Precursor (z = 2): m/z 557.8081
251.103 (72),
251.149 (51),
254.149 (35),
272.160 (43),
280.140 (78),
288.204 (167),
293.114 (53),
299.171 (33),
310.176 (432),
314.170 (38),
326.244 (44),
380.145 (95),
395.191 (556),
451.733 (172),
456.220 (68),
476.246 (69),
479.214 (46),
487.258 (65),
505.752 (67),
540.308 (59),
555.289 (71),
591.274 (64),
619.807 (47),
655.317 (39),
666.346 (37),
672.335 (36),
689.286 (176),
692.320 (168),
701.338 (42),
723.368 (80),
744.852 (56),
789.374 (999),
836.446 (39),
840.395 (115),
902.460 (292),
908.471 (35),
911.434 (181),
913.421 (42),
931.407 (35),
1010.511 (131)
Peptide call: LVLPTDETAR
Match confidence: confident
PTMs: none
Error: -1.2 ppm
Intensity explained: 48%
Bonds covered: 5 of 9
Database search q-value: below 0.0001
Source protein: Non-ribosomal peptide synthetase (mchB, Q1D517)
Position in protein: 2210-2219
Organism: Myxococcus xanthus
Measured neutral mass: 1113.602 Da
Marked peaks:
- y4, 476.25
- y5, 591.27
- y6, 692.32
- y7, 789.37
- y7++, 395.19
- y8, 902.46
- y8++, 451.73
- b3, 326.24
Likely co-fragmented peptide: ALSYEVVAGQHDDLR [z=3] - b3 272.16, y2 288.20, y5 655.32, y7 840.40, y8 911.43

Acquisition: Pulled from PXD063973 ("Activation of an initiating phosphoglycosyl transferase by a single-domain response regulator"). The sample under study is from Myxococcus xanthus DK 1622. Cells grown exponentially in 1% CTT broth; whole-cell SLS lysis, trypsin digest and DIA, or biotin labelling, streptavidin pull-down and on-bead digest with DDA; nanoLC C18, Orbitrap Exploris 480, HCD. Experimental condition: strain: DK1622 background; material: cells. Peptides were generated by digestion with trypsin. The fragmentation method was HCD, and the measurements were made on Orbitrap Exploris 480.